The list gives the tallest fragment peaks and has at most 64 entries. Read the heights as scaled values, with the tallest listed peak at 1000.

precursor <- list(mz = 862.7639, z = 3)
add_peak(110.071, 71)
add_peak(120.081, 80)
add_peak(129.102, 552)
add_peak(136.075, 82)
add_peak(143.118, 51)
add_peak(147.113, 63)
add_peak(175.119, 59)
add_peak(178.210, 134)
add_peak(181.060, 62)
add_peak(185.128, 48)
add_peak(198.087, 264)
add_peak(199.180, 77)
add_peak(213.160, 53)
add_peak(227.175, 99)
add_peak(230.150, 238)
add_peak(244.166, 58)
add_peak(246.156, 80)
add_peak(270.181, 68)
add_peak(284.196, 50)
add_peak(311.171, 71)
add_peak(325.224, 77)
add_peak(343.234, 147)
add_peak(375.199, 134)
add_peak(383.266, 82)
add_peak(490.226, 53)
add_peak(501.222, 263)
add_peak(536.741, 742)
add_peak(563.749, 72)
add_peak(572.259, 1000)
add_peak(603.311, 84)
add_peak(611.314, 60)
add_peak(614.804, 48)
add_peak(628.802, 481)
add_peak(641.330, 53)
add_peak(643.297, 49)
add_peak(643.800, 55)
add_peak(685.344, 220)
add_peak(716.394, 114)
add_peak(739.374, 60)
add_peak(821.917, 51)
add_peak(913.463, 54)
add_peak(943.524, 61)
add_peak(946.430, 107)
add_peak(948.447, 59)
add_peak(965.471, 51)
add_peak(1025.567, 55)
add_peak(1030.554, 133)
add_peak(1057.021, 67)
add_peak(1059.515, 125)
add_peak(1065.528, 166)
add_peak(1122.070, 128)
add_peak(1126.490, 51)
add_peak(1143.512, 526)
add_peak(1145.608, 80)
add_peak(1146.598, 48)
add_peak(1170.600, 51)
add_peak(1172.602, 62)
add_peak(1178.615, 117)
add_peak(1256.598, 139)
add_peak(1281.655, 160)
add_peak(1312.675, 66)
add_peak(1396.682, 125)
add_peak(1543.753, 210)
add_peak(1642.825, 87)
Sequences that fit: unknown
Precursor neutral mass: 2585.270 Da

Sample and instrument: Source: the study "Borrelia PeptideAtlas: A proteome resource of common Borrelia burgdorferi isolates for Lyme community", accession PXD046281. Organism of origin: Borreliella burgdorferi. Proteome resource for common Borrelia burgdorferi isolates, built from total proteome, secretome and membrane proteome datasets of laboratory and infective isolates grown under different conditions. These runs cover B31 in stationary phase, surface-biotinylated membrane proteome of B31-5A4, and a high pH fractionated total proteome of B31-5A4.